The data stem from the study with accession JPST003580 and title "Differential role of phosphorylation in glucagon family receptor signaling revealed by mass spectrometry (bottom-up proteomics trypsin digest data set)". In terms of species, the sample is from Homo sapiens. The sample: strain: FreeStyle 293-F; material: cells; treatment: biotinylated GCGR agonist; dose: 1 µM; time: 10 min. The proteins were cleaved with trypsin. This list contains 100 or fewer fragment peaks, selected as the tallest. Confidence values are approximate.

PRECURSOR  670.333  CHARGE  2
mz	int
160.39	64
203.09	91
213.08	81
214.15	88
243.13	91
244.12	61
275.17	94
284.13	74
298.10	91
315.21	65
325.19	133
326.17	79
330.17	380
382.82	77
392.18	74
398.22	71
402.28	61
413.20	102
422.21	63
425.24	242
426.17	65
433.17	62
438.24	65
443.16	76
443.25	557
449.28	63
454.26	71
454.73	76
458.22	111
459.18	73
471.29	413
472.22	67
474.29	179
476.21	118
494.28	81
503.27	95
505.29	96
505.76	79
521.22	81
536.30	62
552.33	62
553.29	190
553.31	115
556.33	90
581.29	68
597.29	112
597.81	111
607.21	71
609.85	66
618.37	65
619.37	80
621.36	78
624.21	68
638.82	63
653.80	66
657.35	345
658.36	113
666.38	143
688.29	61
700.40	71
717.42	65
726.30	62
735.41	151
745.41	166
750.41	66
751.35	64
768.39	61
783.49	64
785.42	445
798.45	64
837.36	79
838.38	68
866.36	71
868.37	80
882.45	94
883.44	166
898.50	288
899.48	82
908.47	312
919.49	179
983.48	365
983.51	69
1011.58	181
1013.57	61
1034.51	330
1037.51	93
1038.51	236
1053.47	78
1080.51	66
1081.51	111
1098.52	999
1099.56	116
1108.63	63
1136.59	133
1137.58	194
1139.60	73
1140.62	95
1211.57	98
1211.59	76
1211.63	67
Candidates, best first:
#1 (cam)-ALDTM(ox)NFDVIK [0.85]
Formula: C58H94N14O20S | Calculated monoisotopic mass: 1338.6490 Da | Explained intensity: 24% | Bonds covered: 7 of 10
Peak assignments: 1098.52 [y(9)] | 983.48 [y(8)] | 1034.51 [y(9)-CH4SO] | 474.29 [y(4)] | 919.49 [y(8)-CH4SO] | 735.41 [y(6)] | 597.29 [y(10)-H2O++] | 458.22 [b(4)] | 1081.51 [y(9)-NH3] | 882.45 [y(7)] | 214.15 [a(2)] | 621.36 [y(5)] | 1211.59 [y(10)] | 866.36 [b(7)] | 838.38 [a(7)] | 1080.51 [y(9)-H2O]